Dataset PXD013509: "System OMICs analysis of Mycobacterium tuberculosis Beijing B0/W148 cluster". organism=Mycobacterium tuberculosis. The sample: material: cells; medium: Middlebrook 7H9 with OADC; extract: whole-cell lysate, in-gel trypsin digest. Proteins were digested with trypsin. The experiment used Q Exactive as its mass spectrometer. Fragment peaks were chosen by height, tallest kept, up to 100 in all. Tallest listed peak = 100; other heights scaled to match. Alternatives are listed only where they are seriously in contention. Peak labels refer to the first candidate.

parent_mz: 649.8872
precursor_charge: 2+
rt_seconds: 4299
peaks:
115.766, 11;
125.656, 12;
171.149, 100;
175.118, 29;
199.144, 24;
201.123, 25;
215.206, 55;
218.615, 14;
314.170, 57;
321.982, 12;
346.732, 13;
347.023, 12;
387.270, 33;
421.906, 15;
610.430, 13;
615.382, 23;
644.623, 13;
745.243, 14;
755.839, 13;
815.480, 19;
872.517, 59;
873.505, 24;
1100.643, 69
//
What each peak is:
171.149 a2
175.118 y1
199.144 b2
201.123 TV internal
314.170 b3
387.270 y3
615.382 y5
872.517 y8
Shortlist:
#1 VVDLGTVIDVLR, secure, 99%
Mods: none
Elemental formula: C58H103N15O18
Explained intensity: 53%
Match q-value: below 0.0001